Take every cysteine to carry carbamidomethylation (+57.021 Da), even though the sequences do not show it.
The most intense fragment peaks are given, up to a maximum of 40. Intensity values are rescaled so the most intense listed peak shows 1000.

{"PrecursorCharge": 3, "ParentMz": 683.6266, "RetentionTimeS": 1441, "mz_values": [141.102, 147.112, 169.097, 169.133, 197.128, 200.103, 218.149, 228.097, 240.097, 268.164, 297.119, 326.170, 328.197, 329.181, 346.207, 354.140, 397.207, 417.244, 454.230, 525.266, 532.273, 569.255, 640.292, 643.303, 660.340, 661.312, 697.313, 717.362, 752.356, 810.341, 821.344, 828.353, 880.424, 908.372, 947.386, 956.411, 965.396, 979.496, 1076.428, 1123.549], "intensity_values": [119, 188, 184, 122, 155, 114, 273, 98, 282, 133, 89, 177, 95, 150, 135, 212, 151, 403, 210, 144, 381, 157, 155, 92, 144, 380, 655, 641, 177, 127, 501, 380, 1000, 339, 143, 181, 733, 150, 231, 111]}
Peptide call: APVEQDGMQQGSCEDAQAK
P(correct): 0.98
Modifications: only the fixed ones | Calculated monoisotopic mass: 2047.8575 Da | Mass error: +0.2 ppm | Share of listed intensity explained: 71% | Cleavages seen: 17 of 18 | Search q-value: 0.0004 | Protein match: Fetuin B (LOC115591718, A0A671VS13) | Measured neutral mass: 2047.858 Da | Termini: one end was not made by the enzyme
Explained peaks:
  141.102 a2+
  147.112 y1+
  169.097 b2+
  169.133 int PV-CO
  197.128 int PV
  200.103 int AQ
  218.149 y2+
  268.164 b3+
  326.170 int PVE
  328.197 y3-H2O+
  329.181 y3-NH3+
  346.207 y3+
  397.207 b4+
  417.244 y4+
  454.230 int PVEQ
  525.266 b5+
  532.273 y5+
  569.255 int PVEQD
  640.292 b6+
  643.303 y6-H2O+
  661.312 y6+
  697.313 b7+
  810.341 b8-H2O+
  821.344 y7+
  828.353 b8+
  908.372 y8+
  947.386 y9-H2O+
  956.411 b9+
  965.396 y9+
  1076.428 y10-NH3+

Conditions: Species sampled: Sparus aurata. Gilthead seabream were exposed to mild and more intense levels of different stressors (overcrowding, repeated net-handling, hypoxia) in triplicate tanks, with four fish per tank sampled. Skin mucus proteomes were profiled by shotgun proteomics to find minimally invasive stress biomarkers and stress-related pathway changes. Sample details: material: skin mucus; treatment: hypoxia. The digest was prepared with trypsin. What were the spectra measured on? Q Exactive.